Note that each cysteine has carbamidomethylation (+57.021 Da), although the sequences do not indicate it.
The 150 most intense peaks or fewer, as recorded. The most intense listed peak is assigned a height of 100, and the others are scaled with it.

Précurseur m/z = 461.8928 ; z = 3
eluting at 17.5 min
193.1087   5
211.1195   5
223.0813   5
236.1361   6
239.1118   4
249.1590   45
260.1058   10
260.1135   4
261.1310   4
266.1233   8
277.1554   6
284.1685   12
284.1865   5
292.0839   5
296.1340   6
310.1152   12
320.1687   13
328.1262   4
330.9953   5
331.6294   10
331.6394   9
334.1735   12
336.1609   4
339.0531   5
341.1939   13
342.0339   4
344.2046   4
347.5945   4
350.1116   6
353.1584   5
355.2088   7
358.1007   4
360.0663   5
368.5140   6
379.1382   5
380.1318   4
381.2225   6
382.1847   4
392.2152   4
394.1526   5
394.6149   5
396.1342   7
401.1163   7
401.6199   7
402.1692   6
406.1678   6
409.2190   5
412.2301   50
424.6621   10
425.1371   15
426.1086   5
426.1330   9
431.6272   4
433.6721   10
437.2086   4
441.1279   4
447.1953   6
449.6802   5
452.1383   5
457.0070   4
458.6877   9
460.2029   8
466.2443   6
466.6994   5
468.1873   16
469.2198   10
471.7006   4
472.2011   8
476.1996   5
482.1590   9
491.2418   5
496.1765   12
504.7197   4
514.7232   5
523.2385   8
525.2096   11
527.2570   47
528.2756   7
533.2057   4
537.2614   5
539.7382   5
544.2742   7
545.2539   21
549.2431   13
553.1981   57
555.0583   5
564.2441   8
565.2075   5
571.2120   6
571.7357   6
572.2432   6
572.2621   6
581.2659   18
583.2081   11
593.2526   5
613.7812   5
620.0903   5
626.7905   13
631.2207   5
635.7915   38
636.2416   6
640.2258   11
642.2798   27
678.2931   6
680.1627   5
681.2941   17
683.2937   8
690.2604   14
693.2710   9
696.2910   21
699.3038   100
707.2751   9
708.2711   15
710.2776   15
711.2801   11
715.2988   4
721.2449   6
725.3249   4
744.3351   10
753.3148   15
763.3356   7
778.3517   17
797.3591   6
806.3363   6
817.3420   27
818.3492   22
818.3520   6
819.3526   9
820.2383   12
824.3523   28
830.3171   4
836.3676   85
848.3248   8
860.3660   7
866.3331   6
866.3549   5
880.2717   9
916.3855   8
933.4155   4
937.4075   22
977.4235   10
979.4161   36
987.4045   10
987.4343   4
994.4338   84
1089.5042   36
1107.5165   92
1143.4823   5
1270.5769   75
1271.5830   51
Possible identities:
* IYLGTHGDN[Deamidated]GAHK (99%)
Mods: deamidation on N9 | Monoisotopic mass: 1382.6579 Da | Error: -0.9 ppm | Explained intensity: 47% | Bonds covered: 11 of 12 | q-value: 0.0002 | Observed mass: 1382.657 Da
Interpreted peaks:
  284.1685 y2
  355.2088 y3
  412.2301 y4
  527.2570 y5
  642.2798 y6
  699.3038 y7
  836.3676 y8
  937.4075 y9
  994.4338 y10
  1107.5165 y11
  1270.5769 y12
  635.7915 y12^2
  277.1554 b2
  681.2941 y7-H2O
  460.2029 y9-H2O^2
  1089.5042 y11-H2O
  545.2539 y11-H2O^2
  626.7905 y12-H2O^2
  249.1590 a2
  211.1195 internal-TH-CO
  239.1118 internal-TH
  266.1233 internal-GAH
  296.1340 internal-GTH
  310.1152 internal-HGD
  334.1735 internal-YLG
  353.1584 internal-GTHG
  409.2190 internal-LGTH
  1271.5830 y12 isotope

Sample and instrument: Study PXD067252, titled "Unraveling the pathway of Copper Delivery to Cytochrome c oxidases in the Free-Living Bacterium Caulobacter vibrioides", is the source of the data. Source species: Caulobacter vibrioides NA1000. The sample: strain: NA1000; material: whole cells. The digest was prepared with trypsin. MS instrument: timsTOF Pro.